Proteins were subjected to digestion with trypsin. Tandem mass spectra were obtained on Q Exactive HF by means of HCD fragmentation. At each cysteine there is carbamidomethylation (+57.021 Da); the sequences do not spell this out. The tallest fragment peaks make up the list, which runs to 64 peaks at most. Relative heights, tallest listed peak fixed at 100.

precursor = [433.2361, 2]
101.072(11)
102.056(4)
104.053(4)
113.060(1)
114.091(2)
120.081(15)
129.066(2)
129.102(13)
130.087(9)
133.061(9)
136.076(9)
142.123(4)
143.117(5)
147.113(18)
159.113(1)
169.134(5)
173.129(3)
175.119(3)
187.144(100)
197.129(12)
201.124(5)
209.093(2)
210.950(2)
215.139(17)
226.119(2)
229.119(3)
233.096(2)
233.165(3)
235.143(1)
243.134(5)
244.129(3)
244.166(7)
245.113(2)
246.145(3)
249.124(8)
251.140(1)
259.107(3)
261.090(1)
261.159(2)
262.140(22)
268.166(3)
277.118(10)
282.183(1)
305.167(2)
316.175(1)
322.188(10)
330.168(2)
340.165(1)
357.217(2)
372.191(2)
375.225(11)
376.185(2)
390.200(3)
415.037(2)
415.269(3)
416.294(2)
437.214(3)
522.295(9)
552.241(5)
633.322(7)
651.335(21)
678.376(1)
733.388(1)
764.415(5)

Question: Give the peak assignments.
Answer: 147.113: y1 +K, 262.140: y2 +D, 375.225: y3 +L, 522.295: y4 +F, 651.335: y5 +E, 764.415: y6 +L, 215.139: b2 +TL, 129.102: y1-H2O, 130.087: y1-NH3, 244.129: y2-H2O, 245.113: y2-NH3, 357.217: y3-H2O, 633.322: y5-H2O, 197.129: b2-H2O, 187.144: a2, 201.124: internal-LD-CO, 229.119: internal-LD, 233.165: internal-FL-CO, 243.134: internal-LE, 249.124: internal-EF-CO, 259.107: internal-EF-H2O, 261.159: internal-FL, 277.118: internal-EF, 372.191: internal-LEF-H2O, 376.185: internal-FLD, 390.200: internal-LEF, 102.056: immonium E, 120.081: immonium F

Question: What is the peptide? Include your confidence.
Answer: TLEFLDK, near certain

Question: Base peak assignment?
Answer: What appears at m/z 187.144 is a2, namely the first 2 residues (TL), charge 1+, minus CO.

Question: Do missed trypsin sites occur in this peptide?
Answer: None present.

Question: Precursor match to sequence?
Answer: The m/z calculates to 433.2369, so the error is -1.9 ppm.